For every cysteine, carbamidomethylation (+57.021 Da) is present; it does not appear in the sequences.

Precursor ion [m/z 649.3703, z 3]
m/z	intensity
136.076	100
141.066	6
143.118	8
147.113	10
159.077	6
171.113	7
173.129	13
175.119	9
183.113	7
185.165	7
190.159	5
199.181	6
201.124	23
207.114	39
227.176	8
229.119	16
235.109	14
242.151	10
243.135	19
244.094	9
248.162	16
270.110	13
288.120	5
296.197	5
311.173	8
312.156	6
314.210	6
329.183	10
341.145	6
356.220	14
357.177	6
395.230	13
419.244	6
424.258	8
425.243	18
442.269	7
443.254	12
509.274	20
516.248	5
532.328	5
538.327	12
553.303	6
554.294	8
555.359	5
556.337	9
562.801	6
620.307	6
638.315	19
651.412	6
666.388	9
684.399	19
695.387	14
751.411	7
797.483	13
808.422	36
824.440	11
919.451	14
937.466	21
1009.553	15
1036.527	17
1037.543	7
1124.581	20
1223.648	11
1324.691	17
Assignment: IQSLLELIVEGLENFTK, probability 50% or LQSLLEIIVEGLENFTK, probability 50%
Observed mass: 1945.089 Da
Labelled peaks, assuming the first: {"147.11": "y1", "242.15": "b2", "248.16": "y2", "296.20": "int SLL-H2O", "311.17": "b3-H2O", "312.16": "b3-NH3", "314.21": "int SLL", "329.18": "b3", "356.22": "int LLE", "357.18": "int LEN", "395.23": "y3", "424.26": "b4-H2O", "425.24": "b4-NH3", "442.27": "b4", "443.25": "int SLLE", "509.27": "y4", "538.33": "b5-NH3", "555.36": "b5", "620.31": "y5-H2O", "638.32": "y5", "666.39": "b6-H2O", "684.40": "b6", "751.41": "y6", "797.48": "b7", "808.42": "y7", "919.45": "y8-H2O", "937.47": "y8", "1036.53": "y9"}
Probable second peptide in the scan: YAGTEVTVDGKEYLIMR, charge 3, m/z 649.00; its peaks: y1 175.12, b2 235.11, y3 419.24, y4 532.33, y6 824.44, y8 1009.55, y9 1124.58, y10 1223.65, y11 1324.69

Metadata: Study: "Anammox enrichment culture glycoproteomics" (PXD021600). Organisms in this study: Candidatus Kuenenia stuttgartensis and Candidatus Brocadia sapporoensis. For digestion, trypsin was used. The instrument in this experiment was Q Exactive; ions were fragmented by HCD.